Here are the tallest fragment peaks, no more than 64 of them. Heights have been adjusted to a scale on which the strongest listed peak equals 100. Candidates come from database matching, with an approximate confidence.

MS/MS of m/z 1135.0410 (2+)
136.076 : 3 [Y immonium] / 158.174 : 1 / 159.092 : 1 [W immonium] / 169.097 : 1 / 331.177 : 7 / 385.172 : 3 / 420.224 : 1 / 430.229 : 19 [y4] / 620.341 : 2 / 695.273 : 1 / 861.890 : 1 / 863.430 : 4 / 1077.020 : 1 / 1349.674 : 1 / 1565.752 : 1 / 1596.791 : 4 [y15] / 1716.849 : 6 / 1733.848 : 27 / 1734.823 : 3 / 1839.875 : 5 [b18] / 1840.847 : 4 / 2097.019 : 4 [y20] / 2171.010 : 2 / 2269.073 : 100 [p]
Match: GDWSVGAPGGVQEITYTVPADK, carrying a sodium ion in place of a proton (+21.982 Da) at an undetermined site
Est. probability: 40%
Not ruled out: other (confidence 60%)

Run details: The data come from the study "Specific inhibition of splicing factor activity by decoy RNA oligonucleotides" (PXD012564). The sample analysed here came from Homo sapiens. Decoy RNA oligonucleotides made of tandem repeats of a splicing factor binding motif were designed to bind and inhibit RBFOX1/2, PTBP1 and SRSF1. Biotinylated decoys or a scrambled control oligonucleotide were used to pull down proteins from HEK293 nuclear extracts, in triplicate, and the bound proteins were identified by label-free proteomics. Experimental condition: strain: HEK293; material: nuclear extract; extract: biotinylated RNA oligonucleotide pull-down. The protease used was trypsin. Source instrument: Q Exactive. Note that fragments of known charge are reported as if singly charged.